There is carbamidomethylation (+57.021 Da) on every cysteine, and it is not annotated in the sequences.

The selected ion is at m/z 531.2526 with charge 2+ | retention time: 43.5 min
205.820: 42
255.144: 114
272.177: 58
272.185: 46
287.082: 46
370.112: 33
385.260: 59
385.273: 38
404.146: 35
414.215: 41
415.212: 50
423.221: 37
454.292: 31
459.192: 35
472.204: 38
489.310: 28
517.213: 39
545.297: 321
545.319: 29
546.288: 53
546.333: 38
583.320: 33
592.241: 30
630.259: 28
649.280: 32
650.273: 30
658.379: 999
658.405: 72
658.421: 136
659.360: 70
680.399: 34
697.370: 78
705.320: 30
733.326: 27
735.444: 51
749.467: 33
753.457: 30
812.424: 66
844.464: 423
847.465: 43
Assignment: GCWLCIPR (prob. 99%)
Elemental formula: C46H72N14O11S2
Monoisotopic mass: 1060.4946 Da
Precursor mass error: -3.8 ppm
Intensity explained: 59%
Bond coverage: 5 of 7
Precursor neutral mass: 1060.491 Da
Order not fixed by the main ion series: G1-C2, P7-R8
Interpreted peaks: 658.379 (y(5)); 844.464 (y(6)); 545.297 (y(4)); 255.144 (y(2)-NH3); 385.260 (y(3)); 272.177 (y(2)); 414.215 (y(6)-NH3²⁺); 404.146 (b(3))

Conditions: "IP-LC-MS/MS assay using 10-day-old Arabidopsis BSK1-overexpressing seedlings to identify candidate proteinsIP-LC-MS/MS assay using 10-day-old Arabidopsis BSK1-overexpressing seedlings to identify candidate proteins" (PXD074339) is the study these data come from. The sample is from Arabidopsis thaliana. Sample details: material: seedlings; time: 10 days; extract: anti-GFP immunoprecipitation. The protease here was trypsin. Fragmentation by CID; spectra measured on timsTOF Pro.